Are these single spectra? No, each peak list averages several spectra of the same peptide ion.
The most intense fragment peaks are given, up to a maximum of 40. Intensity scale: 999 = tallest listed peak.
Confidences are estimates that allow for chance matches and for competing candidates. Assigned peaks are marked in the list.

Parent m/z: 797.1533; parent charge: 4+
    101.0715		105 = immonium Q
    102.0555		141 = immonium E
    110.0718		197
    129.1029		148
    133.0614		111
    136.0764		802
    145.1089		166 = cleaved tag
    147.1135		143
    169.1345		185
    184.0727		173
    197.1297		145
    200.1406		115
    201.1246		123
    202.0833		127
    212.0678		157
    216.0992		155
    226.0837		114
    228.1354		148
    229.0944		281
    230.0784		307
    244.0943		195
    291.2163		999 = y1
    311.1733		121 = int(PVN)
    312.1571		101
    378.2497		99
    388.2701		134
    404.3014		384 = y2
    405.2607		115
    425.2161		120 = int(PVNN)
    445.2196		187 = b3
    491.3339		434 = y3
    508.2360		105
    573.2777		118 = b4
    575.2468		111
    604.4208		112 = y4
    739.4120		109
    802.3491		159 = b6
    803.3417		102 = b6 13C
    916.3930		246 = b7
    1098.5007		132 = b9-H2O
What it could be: {"(itraq4)-ANDQNDNVTLPVNNLNEDQTNNLSLK(itraq4)": "90%"}
PTMs: an iTRAQ 4-plex tag on the N-terminus and an iTRAQ 4-plex tag on K26
Molecular formula: C126[13C]6H217N39[15N]2O50
Monoisotopic mass: 3184.5840 Da
Cleavages seen: 8 of 25
Residues the ladder does not order: A1-D3, N5-D6, V8-N22

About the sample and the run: The material is from Plasmodium falciparum. The fragments were produced by HCD.